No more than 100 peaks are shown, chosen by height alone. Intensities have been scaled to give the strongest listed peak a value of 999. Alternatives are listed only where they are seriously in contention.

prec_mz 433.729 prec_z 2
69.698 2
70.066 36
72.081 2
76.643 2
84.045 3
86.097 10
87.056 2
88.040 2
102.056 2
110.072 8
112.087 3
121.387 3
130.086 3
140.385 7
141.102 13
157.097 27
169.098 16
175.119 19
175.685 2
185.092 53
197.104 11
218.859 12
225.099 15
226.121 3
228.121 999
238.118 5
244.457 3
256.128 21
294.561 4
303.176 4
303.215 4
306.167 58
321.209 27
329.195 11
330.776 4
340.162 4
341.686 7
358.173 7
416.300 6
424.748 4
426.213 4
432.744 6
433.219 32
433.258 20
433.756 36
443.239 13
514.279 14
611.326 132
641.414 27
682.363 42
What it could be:
* SPAPANPGR | confident, 99%
PTMs: none; Share of listed intensity explained: 26%; Protein: Ribosomal protein S6 kinase alpha-4 (RPS6KA4, O75676); Residues: 745-753; Protein's organism: Homo sapiens; Observed mass: 865.443 Da; Order taken from the database: S1-P2, P7-G8
Assigned peaks: 70.066 immonium P, 87.056 immonium N, 112.087 immonium R-17, 157.097 a2, 175.119 y1, 185.092 b2, 238.118 b3-18, 256.128 b3, 306.167 y6(2+), 329.195 y3, 340.162 internal ANPG, 341.686 y7(2+), 426.213 y4-17, 443.239 y4, 514.279 y5, 611.326 y6, 682.363 y7

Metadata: This one is from Homo sapiens. Tissue or cell lysis in CHAPS buffer, MHC I immunoprecipitation with W6/32 antibody beads, acid elution, C18 stage-tip peptide isolation; nanoLC-MS/MS on Orbitrap (Q Exactive HF / HF-X), positive mode, data-dependent acquisition. Conditions of this sample: extract: MHC class I immunoprecipitated peptides. A protease was not used on the sample before the peptides were measured.